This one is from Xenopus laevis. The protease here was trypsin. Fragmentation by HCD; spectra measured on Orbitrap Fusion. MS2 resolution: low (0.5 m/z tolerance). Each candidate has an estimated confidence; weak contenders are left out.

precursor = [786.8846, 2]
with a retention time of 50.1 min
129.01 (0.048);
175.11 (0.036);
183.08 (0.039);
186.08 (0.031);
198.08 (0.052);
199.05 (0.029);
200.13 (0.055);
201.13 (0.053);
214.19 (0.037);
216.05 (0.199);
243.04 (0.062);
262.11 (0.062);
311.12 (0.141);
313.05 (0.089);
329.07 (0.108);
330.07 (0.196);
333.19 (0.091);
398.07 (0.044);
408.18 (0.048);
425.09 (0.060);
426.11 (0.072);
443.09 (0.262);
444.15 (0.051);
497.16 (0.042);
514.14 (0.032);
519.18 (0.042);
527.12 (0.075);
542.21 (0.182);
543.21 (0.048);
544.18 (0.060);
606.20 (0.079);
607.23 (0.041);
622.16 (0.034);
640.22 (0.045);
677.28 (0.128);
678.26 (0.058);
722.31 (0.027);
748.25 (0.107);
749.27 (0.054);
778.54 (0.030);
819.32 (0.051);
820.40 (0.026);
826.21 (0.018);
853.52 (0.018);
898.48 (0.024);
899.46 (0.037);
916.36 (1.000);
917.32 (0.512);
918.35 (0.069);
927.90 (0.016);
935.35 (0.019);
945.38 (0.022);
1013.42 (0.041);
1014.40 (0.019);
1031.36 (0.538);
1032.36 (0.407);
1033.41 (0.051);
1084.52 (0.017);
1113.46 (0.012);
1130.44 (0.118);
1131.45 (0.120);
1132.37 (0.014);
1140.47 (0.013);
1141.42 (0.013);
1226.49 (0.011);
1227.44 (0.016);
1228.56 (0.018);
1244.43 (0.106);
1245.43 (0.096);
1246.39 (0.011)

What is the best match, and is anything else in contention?
(+42.01)-ASQNVDPAAASSVASR
Reliability: 0.99
Runners-up: -

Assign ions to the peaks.
916.36 (y_10) | 1031.36 (y_11) | 917.32 (y_10+i) | 1032.36 (y_11+i) | 443.09 (b_4) | 542.21 (b_5) | 311.12 (b_3-18) | 677.28 (y_7) | 1130.44 (y_12) | 329.07 (b_3) | 748.25 (y_8) | 1244.43 (y_13) | 1245.43 (y_13+i) | 333.19 (y_3) | 606.20 (y_6) | 426.11 (b_4-17) | 262.11 (y_2) | 425.09 (b_4-18) | 678.26 (y_7+i) | 749.27 (y_8+i) | 444.15 (b_4+i) | 819.32 (y_9) | 543.21 (b_5+i) | 640.22 (b_6-17) | 519.18 (y_5) | 1013.42 (y_11-18) | 607.23 (y_6+i) | 183.08 (b_2-18) | 175.11 (y_1) | 514.14 (a_5) | 820.40 (y_9+i) | 898.48 (y_10-18) | 1141.42 (b_12) | 1226.49 (y_13-18)